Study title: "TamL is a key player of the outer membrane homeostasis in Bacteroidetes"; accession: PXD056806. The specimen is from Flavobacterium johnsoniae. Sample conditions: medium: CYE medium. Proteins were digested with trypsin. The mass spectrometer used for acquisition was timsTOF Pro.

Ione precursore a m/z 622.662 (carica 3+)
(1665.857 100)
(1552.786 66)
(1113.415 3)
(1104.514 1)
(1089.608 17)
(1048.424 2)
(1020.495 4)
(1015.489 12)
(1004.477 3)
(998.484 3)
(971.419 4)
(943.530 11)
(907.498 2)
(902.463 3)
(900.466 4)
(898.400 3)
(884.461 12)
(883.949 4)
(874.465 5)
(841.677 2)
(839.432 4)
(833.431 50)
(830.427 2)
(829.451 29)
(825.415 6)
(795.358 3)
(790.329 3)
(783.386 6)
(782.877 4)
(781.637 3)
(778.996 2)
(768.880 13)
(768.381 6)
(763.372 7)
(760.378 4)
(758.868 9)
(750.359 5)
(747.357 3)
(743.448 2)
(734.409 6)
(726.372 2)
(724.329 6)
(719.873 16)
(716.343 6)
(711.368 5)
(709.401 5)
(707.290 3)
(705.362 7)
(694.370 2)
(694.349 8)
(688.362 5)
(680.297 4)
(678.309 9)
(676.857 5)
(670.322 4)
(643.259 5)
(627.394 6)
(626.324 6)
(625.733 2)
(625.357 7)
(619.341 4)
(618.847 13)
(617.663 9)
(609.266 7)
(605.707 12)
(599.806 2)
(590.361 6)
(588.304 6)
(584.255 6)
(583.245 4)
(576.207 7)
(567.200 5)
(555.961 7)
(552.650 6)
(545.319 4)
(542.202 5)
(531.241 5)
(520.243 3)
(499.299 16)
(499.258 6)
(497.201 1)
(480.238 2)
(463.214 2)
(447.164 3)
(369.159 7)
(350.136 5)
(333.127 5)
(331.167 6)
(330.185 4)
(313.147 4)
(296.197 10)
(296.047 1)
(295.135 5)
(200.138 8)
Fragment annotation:
m/z 1665.857: y14
m/z 1552.786: y13
m/z 833.431: y14++
m/z 829.451: y7
m/z 1089.608: y9
m/z 719.873: y12++
m/z 499.299: y4
m/z 618.847: y10++
m/z 296.197: b3-H2O
m/z 555.961: y14+++
m/z 627.394: y5
m/z 768.381: y13-NH3++
m/z 711.368: y12-NH3++
m/z 350.136: SDF internal
m/z 883.949: y15++
m/z 1020.495: b9-NH3
m/z 497.201: SDFF internal
Plausible peptides:
1. VTINSDFFISDKPNLR, 99%
PTMs: none; Elemental formula: C84H132N22O26; Monoisotopic mass: 1864.9683 Da; Share of listed intensity explained: 48%; Cleavages seen: 9 of 15; Measured neutral mass: 1864.964 Da; Order taken from the database: S5-D6, F8-I9, S10-D11, P13-R16